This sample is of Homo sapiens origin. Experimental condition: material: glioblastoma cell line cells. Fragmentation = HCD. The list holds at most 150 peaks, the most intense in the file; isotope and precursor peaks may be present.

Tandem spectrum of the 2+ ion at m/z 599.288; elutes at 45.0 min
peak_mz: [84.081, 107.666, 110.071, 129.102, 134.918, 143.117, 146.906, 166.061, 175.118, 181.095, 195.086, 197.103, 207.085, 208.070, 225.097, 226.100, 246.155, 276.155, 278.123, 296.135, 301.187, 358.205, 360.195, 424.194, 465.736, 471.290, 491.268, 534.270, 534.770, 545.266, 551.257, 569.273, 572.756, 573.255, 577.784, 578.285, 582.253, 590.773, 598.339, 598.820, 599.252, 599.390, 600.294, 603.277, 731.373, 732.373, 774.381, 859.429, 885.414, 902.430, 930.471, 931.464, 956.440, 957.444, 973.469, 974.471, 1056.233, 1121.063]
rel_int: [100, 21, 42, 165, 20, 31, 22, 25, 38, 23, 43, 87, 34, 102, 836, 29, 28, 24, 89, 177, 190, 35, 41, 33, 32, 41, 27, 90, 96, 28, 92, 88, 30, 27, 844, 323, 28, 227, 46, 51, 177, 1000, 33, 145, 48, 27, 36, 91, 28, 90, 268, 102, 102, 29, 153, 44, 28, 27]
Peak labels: 175.12 = y1, 246.16 = y2, 360.20 = y3, 603.28 = y5, 774.38 = y6, 902.43 = y7, 973.47 = y8, 225.10 = b2, 296.14 = b3, 424.19 = b4, 885.41 = y7-NH3, 956.44 = y8-NH3, 207.09 = b2-H2O, 278.12 = b3-H2O, 197.10 = a2, 590.77 = p-NH3++, 110.07 = imm(H), 226.10 = b2 iso1, 957.44 = y8-NH3 iso1, 974.47 = y8 iso1
Shortlist:
#1 SHAQK[+43.0058]NENAR	very strong, 99%
Calculated monoisotopic mass: 1196.5646 Da; Matched intensity: 34%; Bond coverage: 7 of 9; From protein: Myosin-9 (MYH9, P35579); Protein positions: 1771-1780; Neutral mass: 1196.561 Da